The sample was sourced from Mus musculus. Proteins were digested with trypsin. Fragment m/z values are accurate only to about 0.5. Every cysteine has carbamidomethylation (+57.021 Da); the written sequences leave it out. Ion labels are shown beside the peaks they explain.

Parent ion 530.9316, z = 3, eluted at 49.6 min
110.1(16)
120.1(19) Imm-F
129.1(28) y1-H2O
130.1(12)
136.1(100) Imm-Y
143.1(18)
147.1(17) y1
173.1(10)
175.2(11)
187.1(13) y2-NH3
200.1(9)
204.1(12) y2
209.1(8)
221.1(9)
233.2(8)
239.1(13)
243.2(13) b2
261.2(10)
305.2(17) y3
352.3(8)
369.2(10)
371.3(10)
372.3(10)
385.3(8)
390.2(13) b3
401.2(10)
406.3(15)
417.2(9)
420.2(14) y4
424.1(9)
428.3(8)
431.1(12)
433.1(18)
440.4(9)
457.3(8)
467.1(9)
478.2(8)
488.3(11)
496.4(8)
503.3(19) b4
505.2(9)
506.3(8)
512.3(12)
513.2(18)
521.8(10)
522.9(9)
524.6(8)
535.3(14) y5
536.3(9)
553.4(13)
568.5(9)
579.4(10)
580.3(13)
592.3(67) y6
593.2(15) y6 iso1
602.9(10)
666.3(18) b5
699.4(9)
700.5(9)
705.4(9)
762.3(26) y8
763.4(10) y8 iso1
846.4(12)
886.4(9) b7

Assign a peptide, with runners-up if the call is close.
NKFIYYGIGDDTGK
Conf.: very strong
Could also be: none in contention

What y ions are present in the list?
y1, y2, y3, y4, y5, y6 and y8.

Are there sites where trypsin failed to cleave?
Missed cleavages: 1; C-terminal to K2.

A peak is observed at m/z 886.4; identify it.
m/z 886.4 is labelled b7, which refers to the first 7 residues (NKFIYYG), charge 1+.

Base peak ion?
You are looking at Imm-Y at m/z 136.1, which corresponds to the immonium ion of tyrosine.